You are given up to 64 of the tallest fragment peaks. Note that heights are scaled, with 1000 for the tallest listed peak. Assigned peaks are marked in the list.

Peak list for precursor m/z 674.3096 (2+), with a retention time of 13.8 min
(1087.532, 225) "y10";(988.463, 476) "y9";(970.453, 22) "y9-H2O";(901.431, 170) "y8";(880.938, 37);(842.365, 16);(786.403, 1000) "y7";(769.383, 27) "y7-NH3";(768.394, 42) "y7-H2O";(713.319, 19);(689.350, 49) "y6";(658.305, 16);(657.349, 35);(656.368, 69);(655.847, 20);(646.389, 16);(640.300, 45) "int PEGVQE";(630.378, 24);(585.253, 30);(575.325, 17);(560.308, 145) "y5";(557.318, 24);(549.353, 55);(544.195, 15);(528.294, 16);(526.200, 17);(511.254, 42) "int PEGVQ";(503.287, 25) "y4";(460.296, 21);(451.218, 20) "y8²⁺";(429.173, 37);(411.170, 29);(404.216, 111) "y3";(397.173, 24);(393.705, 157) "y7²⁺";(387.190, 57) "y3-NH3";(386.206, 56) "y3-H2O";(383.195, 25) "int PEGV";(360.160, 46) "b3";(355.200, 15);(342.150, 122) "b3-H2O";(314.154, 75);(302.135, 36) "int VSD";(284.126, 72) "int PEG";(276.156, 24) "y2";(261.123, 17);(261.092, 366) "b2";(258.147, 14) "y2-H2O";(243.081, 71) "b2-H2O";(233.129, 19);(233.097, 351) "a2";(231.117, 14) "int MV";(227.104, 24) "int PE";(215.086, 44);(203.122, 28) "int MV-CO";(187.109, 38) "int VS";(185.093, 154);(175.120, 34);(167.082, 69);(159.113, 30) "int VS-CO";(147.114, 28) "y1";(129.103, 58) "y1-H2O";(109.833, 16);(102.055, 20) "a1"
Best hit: EMVSDPEGVQEK
Conf.: confident
Modified residues: none | Molecular formula: C55H90N14O23S | Calculated mass: 1346.6024 Da | Bond coverage: 10 of 11 | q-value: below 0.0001 | Protein match: Glycolate oxidase iron-sulfur subunit (DVU_3028, Q726S8) | Organism: Nitratidesulfovibrio vulgaris | Order not fixed by the main ion series: E1-M2

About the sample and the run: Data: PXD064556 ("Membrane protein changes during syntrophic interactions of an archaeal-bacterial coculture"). The study's record names Nitratidesulfovibrio vulgaris str. Hildenborough and Methanococcus maripaludis S2. Conditions of this sample: material: whole cells; medium: CCMA medium, anaerobic, 37 °C; time: stationary phase. The digest was prepared with trypsin. Setup: Orbitrap Exploris 480, HCD.